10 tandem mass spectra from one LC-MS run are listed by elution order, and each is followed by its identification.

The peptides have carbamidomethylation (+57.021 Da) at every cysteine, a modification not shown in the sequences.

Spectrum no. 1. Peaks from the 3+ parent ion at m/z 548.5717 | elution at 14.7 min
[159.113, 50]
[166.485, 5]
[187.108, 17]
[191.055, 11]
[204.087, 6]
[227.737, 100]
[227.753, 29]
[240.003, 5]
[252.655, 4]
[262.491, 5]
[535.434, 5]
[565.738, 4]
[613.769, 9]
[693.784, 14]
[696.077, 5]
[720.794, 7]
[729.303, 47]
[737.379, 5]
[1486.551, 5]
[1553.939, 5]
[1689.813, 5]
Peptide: SVACTNCNGPAHNNK
Estimated probability: 0.90
Peak labels: y11^2 = 613.769, y12^2 = 693.784, y13^2 = 729.303, b2 = 187.108, y13-NH3^2 = 720.794, a2 = 159.113

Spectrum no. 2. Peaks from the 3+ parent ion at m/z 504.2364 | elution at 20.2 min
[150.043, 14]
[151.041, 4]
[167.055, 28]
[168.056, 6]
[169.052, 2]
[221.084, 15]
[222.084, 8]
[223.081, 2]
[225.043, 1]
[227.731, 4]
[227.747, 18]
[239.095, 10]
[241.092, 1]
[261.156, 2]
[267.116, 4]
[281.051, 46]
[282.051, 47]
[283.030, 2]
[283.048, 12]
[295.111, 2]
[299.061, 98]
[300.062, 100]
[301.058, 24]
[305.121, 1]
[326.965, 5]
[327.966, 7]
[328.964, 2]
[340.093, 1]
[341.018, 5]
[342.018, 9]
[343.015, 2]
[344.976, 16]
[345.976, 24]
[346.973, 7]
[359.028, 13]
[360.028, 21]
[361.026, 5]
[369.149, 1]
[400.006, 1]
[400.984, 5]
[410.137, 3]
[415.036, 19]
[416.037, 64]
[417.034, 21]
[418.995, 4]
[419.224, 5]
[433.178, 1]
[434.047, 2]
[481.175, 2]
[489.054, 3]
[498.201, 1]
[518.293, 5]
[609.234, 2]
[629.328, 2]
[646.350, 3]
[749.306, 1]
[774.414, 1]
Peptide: MYDAQQQQVGTNK
Estimated probability: 0.90
Peak labels: y2 = 261.156, y4 = 419.224, y5 = 518.293, y6 = 646.350, y7 = 774.414, b2 = 295.111, b3 = 410.137, b4 = 481.175, b5 = 609.234, y6-NH3 = 629.328, a2 = 267.116

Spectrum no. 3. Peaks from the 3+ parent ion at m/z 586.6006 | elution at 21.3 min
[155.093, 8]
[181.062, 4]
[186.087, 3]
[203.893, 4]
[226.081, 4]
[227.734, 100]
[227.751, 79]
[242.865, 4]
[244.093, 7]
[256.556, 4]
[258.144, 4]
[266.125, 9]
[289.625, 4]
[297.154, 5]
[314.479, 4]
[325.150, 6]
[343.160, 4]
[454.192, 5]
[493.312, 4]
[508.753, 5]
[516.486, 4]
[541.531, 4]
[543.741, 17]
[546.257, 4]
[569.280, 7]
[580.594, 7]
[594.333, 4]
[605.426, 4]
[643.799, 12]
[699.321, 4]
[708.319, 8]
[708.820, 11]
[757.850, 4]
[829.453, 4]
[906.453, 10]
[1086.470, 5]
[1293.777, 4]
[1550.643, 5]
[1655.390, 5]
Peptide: ENVELSPTTGHCNSGR
Estimated probability: 0.90
Peak labels: y10 = 1086.470, y10^2 = 543.741, y12^2 = 643.799, y13^2 = 708.319, y14^2 = 757.850, b2 = 244.093, b3 = 343.160, y13-H2O^2 = 699.321, b2-H2O = 226.081, b3-H2O = 325.150, b4-H2O = 454.192, precursor-H2O^3 = 580.594, y13^2 iso1 = 708.820

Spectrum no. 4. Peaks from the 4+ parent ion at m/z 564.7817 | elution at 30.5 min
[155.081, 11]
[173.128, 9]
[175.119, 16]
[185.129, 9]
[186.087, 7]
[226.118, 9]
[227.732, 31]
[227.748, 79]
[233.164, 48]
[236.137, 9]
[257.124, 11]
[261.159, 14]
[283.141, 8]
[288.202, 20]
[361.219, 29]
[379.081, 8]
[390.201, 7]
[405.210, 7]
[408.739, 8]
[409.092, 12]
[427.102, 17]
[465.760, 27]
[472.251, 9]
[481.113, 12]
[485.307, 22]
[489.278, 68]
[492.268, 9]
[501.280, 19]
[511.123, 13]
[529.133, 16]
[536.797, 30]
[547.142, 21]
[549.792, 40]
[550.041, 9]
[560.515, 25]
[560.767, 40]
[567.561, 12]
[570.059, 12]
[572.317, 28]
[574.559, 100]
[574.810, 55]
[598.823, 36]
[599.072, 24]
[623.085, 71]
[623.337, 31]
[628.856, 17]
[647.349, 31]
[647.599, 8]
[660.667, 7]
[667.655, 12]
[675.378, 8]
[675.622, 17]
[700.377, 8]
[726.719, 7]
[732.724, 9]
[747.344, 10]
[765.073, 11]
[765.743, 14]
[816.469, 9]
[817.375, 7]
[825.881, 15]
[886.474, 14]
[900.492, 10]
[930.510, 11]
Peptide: FIEAGQYNSHLYGTSVQSVR
Estimated probability: 0.90
Peak labels: y1 = 175.119, y3 = 361.219, y4 = 489.278, y6 = 675.378, b2 = 261.159, b3 = 390.201, y4-NH3 = 472.251, y4-H2O^2 = 236.137, b15-H2O^2 = 825.881, a2 = 233.164

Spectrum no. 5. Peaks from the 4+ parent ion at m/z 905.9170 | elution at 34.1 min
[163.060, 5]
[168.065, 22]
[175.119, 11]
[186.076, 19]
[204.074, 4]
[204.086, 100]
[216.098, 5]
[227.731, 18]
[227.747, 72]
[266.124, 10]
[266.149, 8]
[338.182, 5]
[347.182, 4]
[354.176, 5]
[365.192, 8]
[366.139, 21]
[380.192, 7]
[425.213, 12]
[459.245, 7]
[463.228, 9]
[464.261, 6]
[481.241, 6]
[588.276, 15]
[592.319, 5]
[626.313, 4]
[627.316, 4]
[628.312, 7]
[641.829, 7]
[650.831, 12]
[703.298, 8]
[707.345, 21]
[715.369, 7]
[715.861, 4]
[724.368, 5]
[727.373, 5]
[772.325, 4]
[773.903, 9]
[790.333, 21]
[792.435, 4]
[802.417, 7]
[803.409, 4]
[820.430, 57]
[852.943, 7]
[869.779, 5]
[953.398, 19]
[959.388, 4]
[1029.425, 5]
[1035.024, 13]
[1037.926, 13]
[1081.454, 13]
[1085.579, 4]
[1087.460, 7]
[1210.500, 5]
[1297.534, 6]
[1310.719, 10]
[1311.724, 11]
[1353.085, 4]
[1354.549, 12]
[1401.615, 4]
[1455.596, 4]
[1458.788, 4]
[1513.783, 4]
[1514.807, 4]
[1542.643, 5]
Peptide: HQVVQDLPPANTFVGTGDTTSTGSEQYSDYSYR
Estimated probability: 0.99
Peak labels: y1 = 175.119, y2 = 338.182, y3 = 425.213, y4 = 588.276, y5 = 703.298, y6 = 790.333, y7 = 953.398, y8 = 1081.454, y9 = 1210.500, y10 = 1297.534, y11 = 1354.549, y12 = 1455.596, y13 = 1542.643, y19^2 = 1037.926, y20^2 = 1087.460, b2 = 266.124, b3 = 365.192, b4 = 464.261, b5 = 592.319, b6 = 707.345, b6^2 = 354.176, b7 = 820.430, b8^2 = 459.245, b10 = 1085.579, b12^2 = 650.831, b13^2 = 724.368, b14^2 = 773.903, b15^2 = 802.417, b16^2 = 852.943, y6-H2O = 772.325, b3-H2O = 347.182, b7-NH3 = 803.409, b12-H2O^2 = 641.829, b13-H2O^2 = 715.369, b13-NH3^2 = 715.861, a7 = 792.435, internal NT = 216.098, internal PPA = 266.149, internal PPAN = 380.192, internal PPANT = 481.241

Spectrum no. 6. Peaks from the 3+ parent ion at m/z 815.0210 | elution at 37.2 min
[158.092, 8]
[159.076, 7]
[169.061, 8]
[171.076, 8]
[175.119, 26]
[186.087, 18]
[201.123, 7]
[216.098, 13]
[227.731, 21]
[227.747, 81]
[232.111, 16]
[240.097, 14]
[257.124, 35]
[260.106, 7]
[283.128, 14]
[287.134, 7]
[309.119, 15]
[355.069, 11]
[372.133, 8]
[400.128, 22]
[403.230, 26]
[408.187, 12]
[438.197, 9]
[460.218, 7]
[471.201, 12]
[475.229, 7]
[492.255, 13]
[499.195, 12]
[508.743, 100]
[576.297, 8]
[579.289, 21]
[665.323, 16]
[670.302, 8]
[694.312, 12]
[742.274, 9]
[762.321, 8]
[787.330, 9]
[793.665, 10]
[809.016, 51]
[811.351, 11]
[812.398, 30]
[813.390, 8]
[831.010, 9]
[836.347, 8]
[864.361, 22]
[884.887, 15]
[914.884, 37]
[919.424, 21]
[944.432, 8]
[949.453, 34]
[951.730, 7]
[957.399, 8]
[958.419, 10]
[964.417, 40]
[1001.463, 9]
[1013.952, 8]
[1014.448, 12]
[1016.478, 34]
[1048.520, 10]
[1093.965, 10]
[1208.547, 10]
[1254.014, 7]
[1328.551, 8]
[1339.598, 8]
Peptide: QGACVVTGSEDMCVHFFDVER
Estimated probability: 0.99
Peak labels: y1 = 175.119, y3 = 403.230, y5 = 665.323, y6 = 812.398, y7 = 949.453, y7^2 = 475.229, y8 = 1048.520, y9 = 1208.547, y10 = 1339.598, y10^2 = 670.302, y14^2 = 864.361, y15^2 = 914.884, y16^2 = 964.417, y17^2 = 1013.952, y18^2 = 1093.965, b2 = 186.087, b3 = 257.124, y2-NH3 = 287.134, b2-NH3 = 169.061, b3-NH3 = 240.097, b4-NH3 = 400.128, b5-NH3 = 499.195, a2 = 158.092, precursor-H2O^3 = 809.016, internal TG = 159.076, internal VT = 201.123, internal CV-CO = 232.111, internal CV = 260.106, y17^2 iso1 = 1014.448
Likely co-fragmented peptide: DNSGSHGSPTSGMLHGVFFSCNTEFNTGQPPQDSPYGR [z=5] - y4 = 492.255, y5 = 579.289, y6 = 694.312, b8 = 742.274, y8 = 919.424, y9 = 1016.478, b14 = 1328.551

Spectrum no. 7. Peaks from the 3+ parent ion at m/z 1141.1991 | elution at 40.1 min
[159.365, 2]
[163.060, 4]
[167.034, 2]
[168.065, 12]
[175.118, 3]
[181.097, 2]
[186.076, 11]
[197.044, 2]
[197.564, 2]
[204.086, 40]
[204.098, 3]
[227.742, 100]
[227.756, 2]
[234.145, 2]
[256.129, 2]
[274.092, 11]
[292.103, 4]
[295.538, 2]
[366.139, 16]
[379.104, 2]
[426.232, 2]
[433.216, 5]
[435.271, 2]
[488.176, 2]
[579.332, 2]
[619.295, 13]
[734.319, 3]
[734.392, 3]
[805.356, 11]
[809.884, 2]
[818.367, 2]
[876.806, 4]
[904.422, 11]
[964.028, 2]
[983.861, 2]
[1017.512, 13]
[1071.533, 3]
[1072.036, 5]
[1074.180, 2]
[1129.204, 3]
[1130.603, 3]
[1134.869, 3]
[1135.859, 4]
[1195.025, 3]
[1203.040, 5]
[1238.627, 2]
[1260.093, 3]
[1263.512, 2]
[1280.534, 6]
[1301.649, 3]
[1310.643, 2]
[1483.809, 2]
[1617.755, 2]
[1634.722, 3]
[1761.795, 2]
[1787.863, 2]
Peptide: FGSNGEGNGQFNAPTGVAVDSNGNIIVADWGNSR
Estimated probability: 0.90
Peak labels: y1 = 175.118, y4 = 433.216, y5 = 619.295, y6 = 734.319, y7 = 805.356, y8 = 904.422, y9 = 1017.512, y10 = 1130.603, y12 = 1301.649, y15 = 1617.755, y17 = 1787.863, y21^2 = 1071.533, b13 = 1280.534, b17 = 1634.722, b13-NH3 = 1263.512, internal PTG = 256.129, internal PTGVA = 426.232, y21^2 iso1 = 1072.036

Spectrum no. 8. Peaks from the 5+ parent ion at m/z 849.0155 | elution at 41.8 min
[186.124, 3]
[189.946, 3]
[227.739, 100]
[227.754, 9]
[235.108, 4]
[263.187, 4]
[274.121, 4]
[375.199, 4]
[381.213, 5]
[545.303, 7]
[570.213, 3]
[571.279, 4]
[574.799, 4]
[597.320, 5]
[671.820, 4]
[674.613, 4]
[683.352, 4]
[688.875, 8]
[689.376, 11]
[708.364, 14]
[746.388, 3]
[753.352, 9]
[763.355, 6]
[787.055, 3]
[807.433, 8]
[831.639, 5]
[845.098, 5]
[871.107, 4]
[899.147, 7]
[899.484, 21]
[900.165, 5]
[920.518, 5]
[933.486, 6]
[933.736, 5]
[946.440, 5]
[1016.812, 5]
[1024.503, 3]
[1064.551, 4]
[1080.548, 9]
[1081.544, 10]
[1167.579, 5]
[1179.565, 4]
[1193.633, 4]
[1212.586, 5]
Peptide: VPTHIVDYSEAEQSDEQLHQEISQANVICIVYAVNNK
Estimated probability: 0.90
Peak labels: y3 = 375.199, y5 = 545.303, y6 = 708.364, y7 = 807.433, y8 = 920.518, y9 = 1080.548, y10 = 1193.633, y10^2 = 597.320, b10^2 = 571.279, b11 = 1212.586, b27^3 = 1016.812, y9 iso1 = 1081.544

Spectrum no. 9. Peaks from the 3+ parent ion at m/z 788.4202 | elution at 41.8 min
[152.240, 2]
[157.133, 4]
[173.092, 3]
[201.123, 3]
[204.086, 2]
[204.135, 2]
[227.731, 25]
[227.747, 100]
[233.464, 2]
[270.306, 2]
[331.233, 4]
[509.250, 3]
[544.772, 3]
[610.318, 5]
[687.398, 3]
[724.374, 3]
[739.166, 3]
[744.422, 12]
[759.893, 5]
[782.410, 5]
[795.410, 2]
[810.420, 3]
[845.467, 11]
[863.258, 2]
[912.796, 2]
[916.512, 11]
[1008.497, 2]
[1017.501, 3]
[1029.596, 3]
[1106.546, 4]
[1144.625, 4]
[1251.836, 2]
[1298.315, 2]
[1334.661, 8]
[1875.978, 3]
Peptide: IGQGASGTVYTALDIATGQEVAIK
Estimated probability: 0.90
Peak labels: y3 = 331.233, y6 = 687.398, y7 = 744.422, y8 = 845.467, y9 = 916.512, y10 = 1029.596, y11 = 1144.625, b12 = 1106.546, b14 = 1334.661, b11-H2O = 1017.501, precursor-H2O^3 = 782.410

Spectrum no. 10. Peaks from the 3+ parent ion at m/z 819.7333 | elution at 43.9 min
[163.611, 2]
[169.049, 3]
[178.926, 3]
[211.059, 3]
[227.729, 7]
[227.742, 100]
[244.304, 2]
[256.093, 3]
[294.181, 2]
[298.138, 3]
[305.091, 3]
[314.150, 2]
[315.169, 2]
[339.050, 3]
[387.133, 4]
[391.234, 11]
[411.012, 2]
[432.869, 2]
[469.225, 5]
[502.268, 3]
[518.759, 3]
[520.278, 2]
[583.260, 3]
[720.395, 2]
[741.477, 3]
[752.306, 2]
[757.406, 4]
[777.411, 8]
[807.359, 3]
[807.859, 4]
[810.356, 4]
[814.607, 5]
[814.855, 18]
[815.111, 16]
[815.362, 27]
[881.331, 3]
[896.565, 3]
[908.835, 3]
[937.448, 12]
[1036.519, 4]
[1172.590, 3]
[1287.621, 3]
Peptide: ISSLDQLVEGESYVCGSIEPFK
Estimated probability: 0.90
Peak labels: y2 = 294.181, y3 = 391.234, y4 = 520.278, y6 = 720.395, y7 = 777.411, y8 = 937.448, y8^2 = 469.225, y9 = 1036.519, y9^2 = 518.759, b7 = 757.406, y4-H2O = 502.268

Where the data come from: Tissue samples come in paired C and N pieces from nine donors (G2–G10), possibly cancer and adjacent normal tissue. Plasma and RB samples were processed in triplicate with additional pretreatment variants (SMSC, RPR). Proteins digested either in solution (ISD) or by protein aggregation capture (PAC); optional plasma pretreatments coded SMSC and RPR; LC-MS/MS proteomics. The proteins underwent trypsin digestion. Note that fragmentation was by HCD.